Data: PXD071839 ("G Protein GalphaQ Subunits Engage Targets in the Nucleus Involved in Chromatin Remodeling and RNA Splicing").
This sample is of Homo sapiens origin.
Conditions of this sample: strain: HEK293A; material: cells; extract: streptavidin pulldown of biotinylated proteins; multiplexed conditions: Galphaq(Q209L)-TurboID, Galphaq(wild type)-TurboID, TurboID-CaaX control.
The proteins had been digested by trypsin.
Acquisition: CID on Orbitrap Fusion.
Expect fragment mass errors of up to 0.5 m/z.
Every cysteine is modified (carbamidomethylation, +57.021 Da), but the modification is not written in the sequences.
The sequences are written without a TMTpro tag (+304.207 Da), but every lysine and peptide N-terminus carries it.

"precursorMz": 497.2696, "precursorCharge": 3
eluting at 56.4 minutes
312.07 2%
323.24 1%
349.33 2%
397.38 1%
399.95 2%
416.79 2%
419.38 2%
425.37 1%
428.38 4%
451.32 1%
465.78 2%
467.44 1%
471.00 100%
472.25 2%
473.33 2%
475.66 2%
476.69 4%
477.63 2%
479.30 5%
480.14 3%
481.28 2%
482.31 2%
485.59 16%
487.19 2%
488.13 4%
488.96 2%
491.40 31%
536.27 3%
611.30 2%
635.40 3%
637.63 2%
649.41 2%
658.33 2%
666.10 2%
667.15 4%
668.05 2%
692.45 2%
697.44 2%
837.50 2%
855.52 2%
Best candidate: GSSVGTGTNLHR
Probability correct: 99%
Mods: only the fixed ones
Formula: C55[13C]7H105N19[15N]2O21
Precursor error: -6.7 ppm
Share of listed intensity explained: 20%
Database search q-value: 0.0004
Assignments: y8++ 428.38 | parent-H2O+++ 491.40 | b3 536.27 | b4 635.40 | b11++ 658.33 | b5 692.45 | y6 697.44